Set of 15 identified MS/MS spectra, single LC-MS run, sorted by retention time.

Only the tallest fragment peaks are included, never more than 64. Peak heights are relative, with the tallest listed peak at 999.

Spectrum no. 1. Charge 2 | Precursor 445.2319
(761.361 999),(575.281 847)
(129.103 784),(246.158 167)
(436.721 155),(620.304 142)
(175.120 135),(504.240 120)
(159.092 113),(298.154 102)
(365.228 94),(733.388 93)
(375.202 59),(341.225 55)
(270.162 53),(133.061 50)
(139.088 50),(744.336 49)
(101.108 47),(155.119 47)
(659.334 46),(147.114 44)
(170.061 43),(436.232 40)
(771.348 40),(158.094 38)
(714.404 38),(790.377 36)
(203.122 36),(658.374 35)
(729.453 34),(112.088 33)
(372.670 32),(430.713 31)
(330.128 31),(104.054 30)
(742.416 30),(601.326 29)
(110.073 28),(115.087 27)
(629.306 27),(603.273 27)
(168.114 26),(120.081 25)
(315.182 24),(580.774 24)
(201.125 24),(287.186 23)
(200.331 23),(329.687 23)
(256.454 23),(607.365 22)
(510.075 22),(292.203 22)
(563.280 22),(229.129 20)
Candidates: {"KWAEEAR": 0.99}
Molecular formula: C39H60N12O12
Intensity explained: 57%
Bonds covered: 6 of 6
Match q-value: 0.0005
Measured neutral mass: 888.449 Da
Stretches of unproven order: none
Matched peaks: 101.108 (a(1)), 112.088 (R-NH3 immonium), 158.094 (y(1)-NH3), 159.092 (W immonium), 175.120 (y(1)), 229.129 (y(2)-NH3), 246.158 (y(2)), 287.186 (a(2)), 298.154 (b(2)-NH3), 315.182 (b(2)), 372.670 (y(6)-NH3(2+)), 375.202 (y(3)), 436.232 (prec-H2O(2+)), 436.721 (prec-NH3(2+)), 504.240 (y(4)), 575.281 (y(5)), 744.336 (y(6)-NH3), 761.361 (y(6))

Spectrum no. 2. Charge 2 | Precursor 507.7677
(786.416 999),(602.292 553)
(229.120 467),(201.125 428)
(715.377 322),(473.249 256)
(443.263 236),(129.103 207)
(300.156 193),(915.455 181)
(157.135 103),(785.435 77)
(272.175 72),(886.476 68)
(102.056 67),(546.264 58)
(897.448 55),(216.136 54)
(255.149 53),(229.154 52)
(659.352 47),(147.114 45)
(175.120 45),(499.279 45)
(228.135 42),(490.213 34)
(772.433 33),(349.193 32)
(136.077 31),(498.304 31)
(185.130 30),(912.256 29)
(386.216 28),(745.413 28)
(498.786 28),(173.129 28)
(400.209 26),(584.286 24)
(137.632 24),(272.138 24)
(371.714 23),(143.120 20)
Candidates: {"VEAIESNPR": 0.99}
Molecular formula: C42H71N13O16
Intensity explained: 75%
Bonds covered: 8 of 8
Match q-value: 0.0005
Measured neutral mass: 1013.521 Da
Stretches of unproven order: none
Matched peaks: 102.056 (E immonium), 157.135 (int AI-CO), 175.120 (y(1)), 185.130 (int AI), 201.125 (a(2)), 229.120 (b(2)), 255.149 (y(2)-NH3), 272.175 (y(2)), 300.156 (b(3)), 386.216 (y(3)), 473.249 (y(4)), 584.286 (y(5)-H2O), 602.292 (y(5)), 715.377 (y(6)), 786.416 (y(7)), 897.448 (y(8)-H2O), 915.455 (y(8))

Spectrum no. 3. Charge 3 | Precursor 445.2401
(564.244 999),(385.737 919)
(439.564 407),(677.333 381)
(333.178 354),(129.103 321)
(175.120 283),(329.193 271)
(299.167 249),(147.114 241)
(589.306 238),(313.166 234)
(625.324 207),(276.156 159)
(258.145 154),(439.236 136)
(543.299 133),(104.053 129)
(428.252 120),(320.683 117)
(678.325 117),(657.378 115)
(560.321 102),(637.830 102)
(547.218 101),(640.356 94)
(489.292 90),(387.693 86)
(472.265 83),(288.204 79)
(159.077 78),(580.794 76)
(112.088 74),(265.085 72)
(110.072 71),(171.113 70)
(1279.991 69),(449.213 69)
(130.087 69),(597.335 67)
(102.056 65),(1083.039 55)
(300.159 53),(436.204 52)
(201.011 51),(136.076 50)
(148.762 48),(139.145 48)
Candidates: {"RYEDLPASARR": 0.99}
Molecular formula: C56H92N20O18
Intensity explained: 61%
Bonds covered: 7 of 10
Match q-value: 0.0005
Measured neutral mass: 1332.698 Da
Stretches of unproven order: Y2-E3, S8-R10
Matched peaks: 102.056 (E immonium), 112.088 (R-NH3 immonium), 136.076 (Y immonium), 159.077 (int AS), 175.120 (y(1)), 320.683 (y(6)-NH3(2+)), 329.193 (y(6)(2+)), 385.737 (y(7)(2+)), 387.693 (b(6)(2+)), 439.236 (prec-H2O(3+)), 439.564 (prec-NH3(3+)), 449.213 (b(3)), 472.265 (y(4)-NH3), 489.292 (y(4)), 543.299 (y(5)-NH3), 547.218 (b(4)-NH3), 560.321 (y(5)), 564.244 (b(4)), 580.794 (y(10)-NH3(2+)), 589.306 (y(10)(2+)), 640.356 (y(6)-NH3), 657.378 (y(6)), 677.333 (b(5))

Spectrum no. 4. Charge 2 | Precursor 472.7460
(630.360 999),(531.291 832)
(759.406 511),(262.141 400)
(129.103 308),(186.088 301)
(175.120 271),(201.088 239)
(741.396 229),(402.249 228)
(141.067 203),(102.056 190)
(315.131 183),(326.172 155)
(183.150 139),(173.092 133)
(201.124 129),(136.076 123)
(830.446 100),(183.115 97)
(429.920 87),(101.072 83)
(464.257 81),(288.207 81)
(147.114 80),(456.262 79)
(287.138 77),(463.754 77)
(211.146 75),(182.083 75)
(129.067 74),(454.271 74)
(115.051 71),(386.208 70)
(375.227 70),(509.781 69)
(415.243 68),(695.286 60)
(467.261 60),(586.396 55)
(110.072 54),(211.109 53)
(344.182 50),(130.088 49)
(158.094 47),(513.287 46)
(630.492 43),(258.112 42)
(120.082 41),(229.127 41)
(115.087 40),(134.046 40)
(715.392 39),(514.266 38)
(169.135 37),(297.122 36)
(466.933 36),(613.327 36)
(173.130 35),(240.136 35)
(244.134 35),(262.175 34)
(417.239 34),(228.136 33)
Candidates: {"GGAEVENLR": 0.99}
Molecular formula: C38H65N13O15
Intensity explained: 59%
Bonds covered: 7 of 8
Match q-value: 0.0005
Measured neutral mass: 943.477 Da
Stretches of unproven order: none
Matched peaks: 101.072 (int GA-CO), 102.056 (E immonium), 115.051 (b(2)), 129.067 (int GA), 158.094 (a(3)), 173.092 (int AE-CO), 175.120 (y(1)), 186.088 (b(3)), 201.088 (int AE), 228.136 (int NL), 258.112 (int GAE), 287.138 (a(4)), 288.207 (y(2)), 297.122 (b(4)-H2O), 315.131 (b(4)), 402.249 (y(3)), 513.287 (y(4)-H2O), 514.266 (y(4)-NH3), 531.291 (y(4)), 630.360 (y(5)), 741.396 (y(6)-H2O), 759.406 (y(6)), 830.446 (y(7))

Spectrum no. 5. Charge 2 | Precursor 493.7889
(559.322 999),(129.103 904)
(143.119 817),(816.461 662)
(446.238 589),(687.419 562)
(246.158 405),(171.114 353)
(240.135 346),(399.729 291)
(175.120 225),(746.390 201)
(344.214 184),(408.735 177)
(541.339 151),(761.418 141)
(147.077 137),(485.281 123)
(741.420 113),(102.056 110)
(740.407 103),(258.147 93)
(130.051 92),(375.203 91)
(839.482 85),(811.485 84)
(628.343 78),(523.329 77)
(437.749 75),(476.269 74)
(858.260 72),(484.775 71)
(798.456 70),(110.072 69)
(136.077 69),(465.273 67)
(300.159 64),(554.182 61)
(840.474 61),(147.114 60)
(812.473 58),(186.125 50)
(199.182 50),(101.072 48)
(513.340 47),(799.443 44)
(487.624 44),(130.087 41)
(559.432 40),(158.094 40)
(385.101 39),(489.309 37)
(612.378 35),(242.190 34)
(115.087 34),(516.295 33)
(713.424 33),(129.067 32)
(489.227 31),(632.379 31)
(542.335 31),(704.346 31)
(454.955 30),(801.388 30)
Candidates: {"GIEKLAEAR": 0.99}
Molecular formula: C42H75N13O14
Intensity explained: 68%
Bonds covered: 8 of 8
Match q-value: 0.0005
Measured neutral mass: 985.563 Da
Stretches of unproven order: none
Matched peaks: 102.056 (E immonium), 143.119 (a(2)), 158.094 (y(1)-NH3), 171.114 (b(2)), 175.120 (y(1)), 240.135 (int EK-H2O), 242.190 (int KL), 246.158 (y(2)), 258.147 (int EK), 300.159 (b(3)), 344.214 (y(6)(2+)), 375.203 (y(3)), 399.729 (y(7)-H2O(2+)), 408.735 (y(7)(2+)), 446.238 (y(4)), 465.273 (y(8)(2+)), 485.281 (prec-NH3(2+)), 513.340 (a(5)), 523.329 (b(5)-H2O), 541.339 (b(5)), 559.322 (y(5)), 612.378 (b(6)), 687.419 (y(6)), 713.424 (a(7)), 741.420 (b(7)), 798.456 (y(7)-H2O), 799.443 (y(7)-NH3), 816.461 (y(7))

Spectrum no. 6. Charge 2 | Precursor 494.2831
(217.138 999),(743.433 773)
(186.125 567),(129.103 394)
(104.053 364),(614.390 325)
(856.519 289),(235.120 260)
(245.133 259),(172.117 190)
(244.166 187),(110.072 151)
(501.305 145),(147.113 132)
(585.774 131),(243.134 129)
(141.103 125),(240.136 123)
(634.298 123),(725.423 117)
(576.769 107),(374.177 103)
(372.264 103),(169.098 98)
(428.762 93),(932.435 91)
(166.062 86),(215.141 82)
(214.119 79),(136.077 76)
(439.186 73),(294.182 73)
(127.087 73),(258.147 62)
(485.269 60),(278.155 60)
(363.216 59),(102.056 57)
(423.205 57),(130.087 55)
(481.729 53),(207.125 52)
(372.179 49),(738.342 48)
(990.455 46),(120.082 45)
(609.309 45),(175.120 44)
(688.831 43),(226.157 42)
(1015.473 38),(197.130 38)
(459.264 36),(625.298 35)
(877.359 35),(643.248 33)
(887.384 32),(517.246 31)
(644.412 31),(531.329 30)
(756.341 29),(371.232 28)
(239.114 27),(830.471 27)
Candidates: {"MLEIEKPK": 0.99}
Molecular formula: C44H78N10O13S
Intensity explained: 60%
Bonds covered: 7 of 7
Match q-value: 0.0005
Measured neutral mass: 986.552 Da
Stretches of unproven order: none
Matched peaks: 102.056 (E immonium), 104.053 (M immonium), 129.103 (y(1)-H2O), 130.087 (y(1)-NH3), 147.113 (y(1)), 215.141 (int LE-CO), 217.138 (a(2)), 226.157 (y(2)-H2O), 240.136 (int EK-H2O), 243.134 (int LE), 244.166 (y(2)), 245.133 (b(2)), 258.147 (int EK), 363.216 (y(6)-H2O(2+)), 371.232 (int IEK), 372.179 (int EIE), 372.264 (y(3)), 374.177 (b(3)), 428.762 (y(7)(2+)), 501.305 (y(4)), 614.390 (y(5)), 725.423 (y(6)-H2O), 743.433 (y(6)), 856.519 (y(7))

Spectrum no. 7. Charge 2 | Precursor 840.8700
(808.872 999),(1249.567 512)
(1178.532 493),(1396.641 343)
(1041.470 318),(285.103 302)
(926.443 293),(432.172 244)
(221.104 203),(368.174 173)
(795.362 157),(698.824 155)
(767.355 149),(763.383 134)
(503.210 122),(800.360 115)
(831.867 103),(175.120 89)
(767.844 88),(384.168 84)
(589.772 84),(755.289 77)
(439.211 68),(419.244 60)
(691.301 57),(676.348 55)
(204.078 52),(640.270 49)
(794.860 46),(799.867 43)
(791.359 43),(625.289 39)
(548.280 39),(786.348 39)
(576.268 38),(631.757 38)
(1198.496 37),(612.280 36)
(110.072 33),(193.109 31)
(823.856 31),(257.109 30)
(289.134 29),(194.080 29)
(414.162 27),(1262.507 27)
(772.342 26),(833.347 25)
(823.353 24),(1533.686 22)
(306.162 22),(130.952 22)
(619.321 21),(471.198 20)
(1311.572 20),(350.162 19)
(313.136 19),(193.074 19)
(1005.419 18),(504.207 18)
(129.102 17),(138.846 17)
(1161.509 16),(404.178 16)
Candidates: {"M[Oxidation]HFAHDYSGAEIMR": 0.99}
Molecular formula: C72H105N21O22S2
Intensity explained: 84%
Bonds covered: 12 of 13
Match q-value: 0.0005
Measured neutral mass: 1679.725 Da
Stretches of unproven order: A10-E11
Matched peaks: 110.072 (H immonium), 175.120 (y(1)), 221.104 (b(2)-CH4SO), 257.109 (a(2)), 285.103 (b(2)), 289.134 (y(2)-NH3), 306.162 (y(2)), 368.174 (b(3)-CH4SO), 404.178 (a(3)), 414.162 (b(3)-H2O), 419.244 (y(3)), 432.172 (b(3)), 439.211 (b(4)-CH4SO), 471.198 (int FAHD), 503.210 (b(4)), 576.268 (b(5)-CH4SO), 589.772 (y(10)(2+)), 619.321 (y(5)), 625.289 (y(11)(2+)), 631.757 (b(11)(2+)), 640.270 (b(5)), 676.348 (y(6)), 691.301 (b(6)-CH4SO), 698.824 (y(12)(2+)), 755.289 (b(6)), 763.383 (y(7)), 767.355 (y(13)(2+)), 808.872 (prec-CH4SO(2+)), 831.867 (prec-H2O(2+)), 926.443 (y(8)), 1041.470 (y(9)), 1161.509 (y(10)-NH3), 1178.532 (y(10)), 1198.496 (b(11)-CH4SO), 1249.567 (y(11)), 1262.507 (b(11)), 1396.641 (y(12)), 1533.686 (y(13))

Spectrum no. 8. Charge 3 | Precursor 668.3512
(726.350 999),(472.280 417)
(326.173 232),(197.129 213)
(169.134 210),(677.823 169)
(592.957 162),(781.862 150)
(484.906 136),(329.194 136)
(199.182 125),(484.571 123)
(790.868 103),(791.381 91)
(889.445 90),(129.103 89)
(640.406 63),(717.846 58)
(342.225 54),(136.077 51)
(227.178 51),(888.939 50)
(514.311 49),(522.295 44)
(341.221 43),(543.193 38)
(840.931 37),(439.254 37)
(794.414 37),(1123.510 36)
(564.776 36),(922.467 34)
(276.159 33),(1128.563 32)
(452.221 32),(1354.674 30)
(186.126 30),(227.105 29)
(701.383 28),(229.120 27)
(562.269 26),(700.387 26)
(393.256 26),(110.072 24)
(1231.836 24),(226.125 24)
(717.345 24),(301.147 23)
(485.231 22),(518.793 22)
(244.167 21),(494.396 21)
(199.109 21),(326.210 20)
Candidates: {"LLPVEPPEGQENGEGKPGR": 0.90}
Molecular formula: C86H139N25O30
Intensity explained: 62%
Bonds covered: 7 of 18
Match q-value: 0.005
Measured neutral mass: 2002.032 Da
Stretches of unproven order: P3-V4, P7-E8, G9-E14, G15-K16, P17-R19
Matched peaks: 169.134 (int PV-CO), 186.126 (int GK), 197.129 (int PV), 199.109 (int EP-CO), 199.182 (a(2)), 227.105 (int EP), 227.178 (b(2)), 229.120 (int VE), 326.173 (int PVE), 329.194 (y(3)), 439.254 (int LPVE), 514.311 (y(5)), 564.776 (y(11)(2+)), 592.957 (y(17)(3+)), 677.823 (y(13)(2+)), 717.345 (y(14)-H2O(2+)), 726.350 (y(14)(2+)), 781.862 (y(15)-H2O(2+)), 790.868 (y(15)(2+)), 888.939 (y(17)(2+)), 889.445 (y(17)(2+)+i)

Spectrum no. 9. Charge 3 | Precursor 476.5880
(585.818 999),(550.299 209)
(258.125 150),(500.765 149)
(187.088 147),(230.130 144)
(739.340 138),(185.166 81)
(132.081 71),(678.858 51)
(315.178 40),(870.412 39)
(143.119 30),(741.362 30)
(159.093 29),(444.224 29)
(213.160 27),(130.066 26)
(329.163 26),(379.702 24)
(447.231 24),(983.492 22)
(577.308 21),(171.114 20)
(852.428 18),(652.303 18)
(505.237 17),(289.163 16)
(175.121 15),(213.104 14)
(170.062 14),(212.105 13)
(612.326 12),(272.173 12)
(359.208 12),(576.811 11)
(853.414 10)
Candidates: {"AWAVIEENRSPR": 0.99}
Molecular formula: C62H98N20O19
Intensity explained: 81%
Bonds covered: 10 of 11
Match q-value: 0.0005
Measured neutral mass: 1426.742 Da
Stretches of unproven order: N8-R9
Matched peaks: 143.119 (int AV-CO), 159.093 (W immonium), 171.114 (int AV), 175.121 (y(1)), 185.166 (int VI-CO), 213.160 (int VI), 230.130 (a(2)), 258.125 (b(2)), 272.173 (y(2)), 315.178 (y(5)(2+)), 329.163 (b(3)), 359.208 (y(3)), 379.702 (y(6)(2+)), 444.224 (y(7)(2+)), 500.765 (y(8)(2+)), 550.299 (y(9)(2+)), 576.811 (y(10)-H2O(2+)), 577.308 (y(10)-NH3(2+)), 585.818 (y(10)(2+)), 612.326 (y(5)-NH3), 678.858 (y(11)(2+)), 741.362 (y(6)-NH3), 870.412 (y(7)-NH3), 983.492 (y(8)-NH3)

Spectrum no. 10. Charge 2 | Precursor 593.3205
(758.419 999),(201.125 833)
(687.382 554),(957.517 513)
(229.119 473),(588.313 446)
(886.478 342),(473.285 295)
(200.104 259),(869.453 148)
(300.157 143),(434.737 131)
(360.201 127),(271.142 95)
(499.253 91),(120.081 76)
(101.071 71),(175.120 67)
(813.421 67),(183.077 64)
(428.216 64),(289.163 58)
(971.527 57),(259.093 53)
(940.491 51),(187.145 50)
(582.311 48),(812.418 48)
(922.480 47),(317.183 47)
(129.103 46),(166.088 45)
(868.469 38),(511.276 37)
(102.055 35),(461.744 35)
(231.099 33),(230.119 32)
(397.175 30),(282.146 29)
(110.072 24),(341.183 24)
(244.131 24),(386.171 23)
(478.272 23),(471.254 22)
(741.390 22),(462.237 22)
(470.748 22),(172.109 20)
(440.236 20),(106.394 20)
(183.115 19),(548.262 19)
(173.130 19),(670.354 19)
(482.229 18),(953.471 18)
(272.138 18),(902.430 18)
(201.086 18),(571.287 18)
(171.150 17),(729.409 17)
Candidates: {"DIAQAVDLANR": 0.99}
Molecular formula: C49H84N16O18
Intensity explained: 84%
Bonds covered: 9 of 10
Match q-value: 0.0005
Measured neutral mass: 1184.626 Da
Stretches of unproven order: D1-I2
Matched peaks: 101.071 (Q immonium), 172.109 (int AQ-CO), 175.120 (y(1)), 200.104 (int AQ), 201.125 (a(2)), 229.119 (b(2)), 271.142 (int AQA), 272.138 (y(2)-NH3), 282.146 (b(3)-H2O), 289.163 (y(2)), 300.157 (b(3)), 360.201 (y(3)), 428.216 (b(4)), 434.737 (y(8)-H2O(2+)), 470.748 (y(9)-NH3(2+)), 471.254 (y(9)-NH3(2+)+i), 473.285 (y(4)), 482.229 (b(5)-NH3), 499.253 (b(5)), 571.287 (y(5)-NH3), 588.313 (y(5)), 670.354 (y(6)-NH3), 687.382 (y(6)), 741.390 (y(7)-NH3), 758.419 (y(7)), 868.469 (y(8)-H2O), 869.453 (y(8)-NH3), 886.478 (y(8)), 940.491 (y(9)-NH3), 957.517 (y(9))

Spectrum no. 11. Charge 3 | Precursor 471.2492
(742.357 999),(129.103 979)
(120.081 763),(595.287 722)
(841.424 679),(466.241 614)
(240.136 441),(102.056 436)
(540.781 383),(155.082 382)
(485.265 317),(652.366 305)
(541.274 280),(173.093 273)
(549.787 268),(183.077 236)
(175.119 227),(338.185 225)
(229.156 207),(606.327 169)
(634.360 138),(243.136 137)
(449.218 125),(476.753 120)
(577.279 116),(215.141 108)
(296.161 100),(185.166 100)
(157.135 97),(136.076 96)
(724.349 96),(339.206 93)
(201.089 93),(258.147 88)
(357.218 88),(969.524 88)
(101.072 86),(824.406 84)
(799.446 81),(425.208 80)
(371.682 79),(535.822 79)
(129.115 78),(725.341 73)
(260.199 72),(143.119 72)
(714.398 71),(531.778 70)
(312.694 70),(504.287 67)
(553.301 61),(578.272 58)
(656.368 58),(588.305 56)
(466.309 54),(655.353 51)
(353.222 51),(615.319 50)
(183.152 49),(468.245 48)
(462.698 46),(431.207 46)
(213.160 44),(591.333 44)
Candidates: {"EALEKVFEQYR": 0.99}
Molecular formula: C64H98N16O20
Intensity explained: 75%
Bonds covered: 9 of 10
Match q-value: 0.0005
Measured neutral mass: 1410.726 Da
Stretches of unproven order: E1-A2
Matched peaks: 101.072 (Q immonium), 102.056 (a(1)), 120.081 (F immonium), 129.115 (R immonium), 136.076 (Y immonium), 173.093 (a(2)), 175.119 (y(1)), 183.077 (b(2)-H2O), 201.089 (b(2)), 215.141 (int LE-CO), 240.136 (int EK-H2O), 243.136 (int LE), 258.147 (int EK), 296.161 (b(3)-H2O), 338.185 (y(2)), 339.206 (int EKV-H2O), 357.218 (int EKV), 371.682 (y(5)(2+)), 425.208 (b(4)-H2O), 449.218 (y(3)-NH3), 466.241 (y(3)), 476.753 (y(7)-NH3(2+)), 485.265 (y(7)(2+)), 504.287 (int EKVF), 540.781 (y(8)-H2O(2+)), 541.274 (y(8)-NH3(2+)), 549.787 (y(8)(2+)), 553.301 (b(5)-H2O), 577.279 (y(4)-H2O), 595.287 (y(4)), 606.327 (y(9)(2+)), 652.366 (b(6)-H2O), 724.349 (y(5)-H2O), 742.357 (y(5)), 799.446 (b(7)-H2O), 824.406 (y(6)-NH3), 841.424 (y(6)), 969.524 (y(7))

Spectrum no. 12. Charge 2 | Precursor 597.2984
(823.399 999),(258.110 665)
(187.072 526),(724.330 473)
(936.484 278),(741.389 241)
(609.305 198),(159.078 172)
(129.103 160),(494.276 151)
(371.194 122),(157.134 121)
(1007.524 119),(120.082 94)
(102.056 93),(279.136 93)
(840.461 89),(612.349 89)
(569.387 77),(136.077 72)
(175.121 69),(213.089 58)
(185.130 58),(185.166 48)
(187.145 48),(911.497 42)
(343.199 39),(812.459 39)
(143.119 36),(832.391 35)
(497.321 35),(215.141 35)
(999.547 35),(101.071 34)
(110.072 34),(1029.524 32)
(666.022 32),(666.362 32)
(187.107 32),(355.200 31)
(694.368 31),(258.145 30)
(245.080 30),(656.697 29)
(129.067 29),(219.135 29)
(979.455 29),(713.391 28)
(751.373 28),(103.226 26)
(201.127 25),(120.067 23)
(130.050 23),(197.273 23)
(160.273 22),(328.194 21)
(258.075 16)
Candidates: {"DAAIVDDFTAR": 0.99}
Molecular formula: C51H80N14O19
Intensity explained: 67%
Bonds covered: 7 of 10
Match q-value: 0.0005
Measured neutral mass: 1192.582 Da
Stretches of unproven order: D1-A2, F8-A10
Matched peaks: 120.082 (F immonium), 157.134 (int AI-CO), 159.078 (a(2)), 175.121 (y(1)), 185.130 (int AI), 187.072 (b(2)), 258.110 (b(3)), 343.199 (a(4)), 371.194 (b(4)), 494.276 (y(4)), 609.305 (y(5)), 724.330 (y(6)), 823.399 (y(7)), 936.484 (y(8)), 1007.524 (y(9))

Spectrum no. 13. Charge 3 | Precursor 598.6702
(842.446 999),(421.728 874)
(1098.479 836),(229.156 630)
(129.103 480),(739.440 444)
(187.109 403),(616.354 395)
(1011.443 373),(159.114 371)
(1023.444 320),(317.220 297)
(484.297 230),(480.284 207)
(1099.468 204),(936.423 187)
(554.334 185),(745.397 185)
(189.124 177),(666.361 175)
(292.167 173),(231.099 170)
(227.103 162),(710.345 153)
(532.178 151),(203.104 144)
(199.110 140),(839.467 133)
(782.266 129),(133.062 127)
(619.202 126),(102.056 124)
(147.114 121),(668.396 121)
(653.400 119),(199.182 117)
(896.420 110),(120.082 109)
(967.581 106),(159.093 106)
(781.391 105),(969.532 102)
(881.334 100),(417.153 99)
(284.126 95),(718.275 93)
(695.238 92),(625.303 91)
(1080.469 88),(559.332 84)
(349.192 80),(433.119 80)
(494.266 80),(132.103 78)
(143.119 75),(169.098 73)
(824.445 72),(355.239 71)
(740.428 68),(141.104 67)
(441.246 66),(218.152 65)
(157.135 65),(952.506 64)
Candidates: {"IIQQAVEGLPEGPIMAK": 0.99}
Molecular formula: C80H136N20O24S
Intensity explained: 35%
Bonds covered: 11 of 16
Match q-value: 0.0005
Measured neutral mass: 1792.989 Da
Stretches of unproven order: I1-Q3, Q4-A5, E7-G8, P13-I14
Matched peaks: 102.056 (E immonium), 129.103 (y(1)-H2O), 147.114 (y(1)), 199.182 (a(2)), 218.152 (y(2)), 284.126 (int PEG), 349.192 (y(3)), 355.239 (b(3)), 421.728 (y(8)(2+)), 441.246 (int IQQA), 494.266 (int PEGPI), 554.334 (b(5)), 559.332 (y(5)), 616.354 (y(6)), 625.303 (int PEGPIM), 653.400 (b(6)), 745.397 (y(7)), 824.445 (y(8)-H2O), 839.467 (b(8)), 842.446 (y(8))

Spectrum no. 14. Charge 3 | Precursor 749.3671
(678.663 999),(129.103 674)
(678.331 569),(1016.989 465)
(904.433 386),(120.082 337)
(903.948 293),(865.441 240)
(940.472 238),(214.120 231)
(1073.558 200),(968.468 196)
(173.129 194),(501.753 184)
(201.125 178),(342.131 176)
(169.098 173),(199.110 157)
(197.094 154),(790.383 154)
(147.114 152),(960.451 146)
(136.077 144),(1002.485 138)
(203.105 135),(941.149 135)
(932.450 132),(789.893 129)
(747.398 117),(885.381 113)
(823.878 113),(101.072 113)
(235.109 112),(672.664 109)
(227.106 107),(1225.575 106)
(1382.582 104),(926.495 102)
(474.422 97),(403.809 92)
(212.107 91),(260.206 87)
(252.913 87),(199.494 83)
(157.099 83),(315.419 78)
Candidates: {"VNPEDINDYLAHGGYQALEK": 0.90}
Molecular formula: C99H148N26O34
Intensity explained: 57%
Bonds covered: 8 of 19
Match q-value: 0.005
Measured neutral mass: 2245.079 Da
Stretches of unproven order: V1-N2, D5-I6, N7-L10, G13-E19
Matched peaks: 101.072 (Q immonium), 129.103 (y(1)-H2O), 136.077 (Y immonium), 147.114 (y(1)), 197.094 (b(2)-NH3), 214.120 (b(2)), 342.131 (int PED), 501.753 (y(9)(2+)), 678.331 (y(18)(3+)), 678.663 (y(18)(3+)+i), 789.893 (y(14)(2+)), 865.441 (y(8)), 885.381 (b(16)-NH3(2+)), 903.948 (y(16)(2+)), 968.468 (y(17)(2+)), 1002.485 (y(9)), 1016.989 (y(18)(2+)), 1073.558 (y(10))

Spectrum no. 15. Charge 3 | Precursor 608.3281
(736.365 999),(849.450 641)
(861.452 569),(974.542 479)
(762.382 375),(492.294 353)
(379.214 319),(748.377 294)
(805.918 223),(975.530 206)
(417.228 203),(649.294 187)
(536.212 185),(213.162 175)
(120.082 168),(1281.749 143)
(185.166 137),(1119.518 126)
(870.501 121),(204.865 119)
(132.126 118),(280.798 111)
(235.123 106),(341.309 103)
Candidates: {"VIPHEDGILLEDIFGR": 0.90}
Molecular formula: C83H131N21O25
Intensity explained: 75%
Bonds covered: 7 of 15
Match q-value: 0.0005
Measured neutral mass: 1821.962 Da
Stretches of unproven order: V1-I2, P3-G7, E11-D12, F14-R16
Matched peaks: 120.082 (F immonium), 185.166 (a(2)), 213.162 (b(2)), 235.123 (int PH), 379.214 (y(3)), 492.294 (y(4)), 536.212 (int PHEDG), 649.294 (int PHEDGI), 736.365 (y(6)), 748.377 (b(7)), 805.918 (y(14)(2+)), 849.450 (y(7)), 861.452 (b(8)), 974.542 (b(9))

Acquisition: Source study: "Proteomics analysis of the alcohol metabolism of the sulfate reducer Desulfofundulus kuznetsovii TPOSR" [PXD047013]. The sample material stems from Desulfofundulus sp. TPOSR. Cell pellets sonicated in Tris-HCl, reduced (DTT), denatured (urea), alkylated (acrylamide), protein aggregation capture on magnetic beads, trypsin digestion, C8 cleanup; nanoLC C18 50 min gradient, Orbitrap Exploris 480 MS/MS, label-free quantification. Experimental condition: strain: TPOSR (DSM 110707); genome: GCF_011393055.1; material: cells; time: mid-exponential phase. Cleavage enzyme: trypsin. Spectra were acquired by HCD fragmentation; the instrument was Orbitrap Exploris 480.